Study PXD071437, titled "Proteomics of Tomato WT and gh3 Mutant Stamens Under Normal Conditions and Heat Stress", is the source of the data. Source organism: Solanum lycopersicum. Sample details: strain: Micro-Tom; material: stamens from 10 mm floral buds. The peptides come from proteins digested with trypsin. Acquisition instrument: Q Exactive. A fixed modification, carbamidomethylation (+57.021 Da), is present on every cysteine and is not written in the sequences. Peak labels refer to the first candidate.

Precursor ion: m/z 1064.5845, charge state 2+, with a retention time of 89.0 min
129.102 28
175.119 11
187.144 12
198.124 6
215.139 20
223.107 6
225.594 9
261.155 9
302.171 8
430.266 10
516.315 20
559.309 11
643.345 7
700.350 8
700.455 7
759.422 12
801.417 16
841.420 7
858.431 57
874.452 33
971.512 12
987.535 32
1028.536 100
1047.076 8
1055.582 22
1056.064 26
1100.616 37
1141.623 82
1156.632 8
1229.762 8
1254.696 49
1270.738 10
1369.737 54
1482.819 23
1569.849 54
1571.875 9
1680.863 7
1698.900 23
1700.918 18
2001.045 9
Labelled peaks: 175.119 (y1); 643.345 (y5); 801.417 (y7); 858.431 (y8); 971.512 (y9); 1028.536 (y10); 1141.623 (y11); 1254.696 (y12); 1369.737 (y13); 1482.819 (y14); 1569.849 (y15); 1698.900 (y16); 430.266 (b4); 559.309 (b5); 759.422 (b7); 874.452 (b8); 987.535 (b9); 1100.616 (b10); 1270.738 (b12); 1680.863 (y16-H2O); 198.124 (b2-H2O); 1055.582 (precursor-H2O++); 1056.064 (precursor-NH3++); 187.144 (int. TL-CO); 215.139 (int. TL); 302.171 (int. STL)
ID: KSTLESLDILGLGTGPEIER [90%]
Calculated monoisotopic mass: 2127.1423 Da; Precursor mass error: +5.7 ppm; Backbone bonds with an ion: 12 of 19; Residues whose order the peaks leave open: K1-L4, T14-G15, P16-E19